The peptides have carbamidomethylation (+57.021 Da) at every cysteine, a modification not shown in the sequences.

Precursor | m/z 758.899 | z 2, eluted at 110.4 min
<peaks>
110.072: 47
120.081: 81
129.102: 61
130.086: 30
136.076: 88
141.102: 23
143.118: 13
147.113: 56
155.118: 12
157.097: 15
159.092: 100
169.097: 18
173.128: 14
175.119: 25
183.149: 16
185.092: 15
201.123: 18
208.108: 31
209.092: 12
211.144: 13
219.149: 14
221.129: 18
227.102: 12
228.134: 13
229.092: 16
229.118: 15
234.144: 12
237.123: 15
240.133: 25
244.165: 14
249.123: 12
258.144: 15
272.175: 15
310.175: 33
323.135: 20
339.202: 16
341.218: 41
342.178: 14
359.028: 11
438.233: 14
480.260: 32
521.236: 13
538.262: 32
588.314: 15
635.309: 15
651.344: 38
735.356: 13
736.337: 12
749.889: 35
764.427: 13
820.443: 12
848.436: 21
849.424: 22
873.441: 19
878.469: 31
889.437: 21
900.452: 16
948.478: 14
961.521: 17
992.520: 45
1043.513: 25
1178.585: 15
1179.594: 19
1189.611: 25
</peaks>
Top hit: QPLWNNLLNNYK, 0.99
Elemental formula: C70H105N19O19
Intensity explained: 57%
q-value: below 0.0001
Precursor neutral mass: 1515.783 Da
Ions assigned: 129.10 y1-H2O, 130.09 y1-NH3, 136.08 imm Y, 147.11 y1, 159.09 imm W, 183.15 internal PL-CO, 208.11 b2-H2O, 209.09 b2-NH3, 211.14 internal PL, 228.13 internal NL, 229.09 internal NN, 310.18 y2, 339.20 b3, 341.22 internal NLL, 342.18 internal NNL, 521.24 y4-NH3, 538.26 y4, 651.34 y5, 735.36 b6-H2O, 736.34 b6-NH3, 749.89 p-H2O++, 764.43 y6, 848.44 b7-H2O, 849.42 b7-NH3, 878.47 y7, 961.52 b8-H2O, 992.52 y8, 1178.59 y9, 1179.59 y9 M+1, 1189.61 b10-H2O

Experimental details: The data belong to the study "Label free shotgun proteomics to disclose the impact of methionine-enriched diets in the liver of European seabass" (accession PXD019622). Sample species: Dicentrarchus labrax. Conditions of this sample: material: liver; time: 85 days of feeding. The digestion used trypsin. The instrument used was Q Exactive.